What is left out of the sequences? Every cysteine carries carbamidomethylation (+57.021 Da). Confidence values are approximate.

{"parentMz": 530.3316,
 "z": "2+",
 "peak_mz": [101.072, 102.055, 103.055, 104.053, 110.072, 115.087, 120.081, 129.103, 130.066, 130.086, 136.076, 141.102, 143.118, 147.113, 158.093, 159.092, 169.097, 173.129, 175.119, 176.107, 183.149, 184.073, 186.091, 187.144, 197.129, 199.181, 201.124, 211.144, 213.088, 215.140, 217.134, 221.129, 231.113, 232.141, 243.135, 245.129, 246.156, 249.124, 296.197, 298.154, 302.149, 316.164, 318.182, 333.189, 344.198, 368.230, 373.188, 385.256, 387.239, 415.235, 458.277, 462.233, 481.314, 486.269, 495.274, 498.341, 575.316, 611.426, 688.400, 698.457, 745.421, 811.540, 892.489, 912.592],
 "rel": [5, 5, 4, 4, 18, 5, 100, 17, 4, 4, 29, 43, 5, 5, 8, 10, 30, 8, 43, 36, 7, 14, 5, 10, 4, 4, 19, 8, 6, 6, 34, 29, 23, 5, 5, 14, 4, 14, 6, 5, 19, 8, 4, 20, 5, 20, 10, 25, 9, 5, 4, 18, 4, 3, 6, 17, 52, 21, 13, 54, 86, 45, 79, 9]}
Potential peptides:
  FTLSLLPIR (very high, 99%)
Elemental formula: C51H86N12O12
Calculated monoisotopic mass: 1058.6488 Da
Intensity explained: 37%
Bonds covered: 7 of 8
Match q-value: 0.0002
Order taken from the database: P7-I8
Peaks accounted for: 175.119 y1 | 385.256 y3 | 498.341 y4 | 611.426 y5 | 698.457 y6 | 811.540 y7 | 912.592 y8 | 249.124 b2 | 158.093 y1-NH3 | 368.230 y3-NH3 | 481.314 y4-NH3 | 231.113 b2-H2O | 344.198 b3-H2O | 221.129 a2 | 120.081 imm. F

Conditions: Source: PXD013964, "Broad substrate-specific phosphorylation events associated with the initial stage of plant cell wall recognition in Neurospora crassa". Biological source: Neurospora crassa. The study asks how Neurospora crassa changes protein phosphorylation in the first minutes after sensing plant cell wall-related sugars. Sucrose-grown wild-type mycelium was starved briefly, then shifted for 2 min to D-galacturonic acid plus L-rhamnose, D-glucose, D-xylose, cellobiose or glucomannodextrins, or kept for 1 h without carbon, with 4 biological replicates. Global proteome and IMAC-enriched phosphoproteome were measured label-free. Sample conditions: strain: FGSC 2489; genotype: wild type; medium: Vogel's salts, pre-grown on 2% sucrose; treatment: D-galacturonic acid + L-rhamnose; dose: 1 mM each; time: 2 minute. Proteolysis was carried out with trypsin. Data acquired on Q Exactive.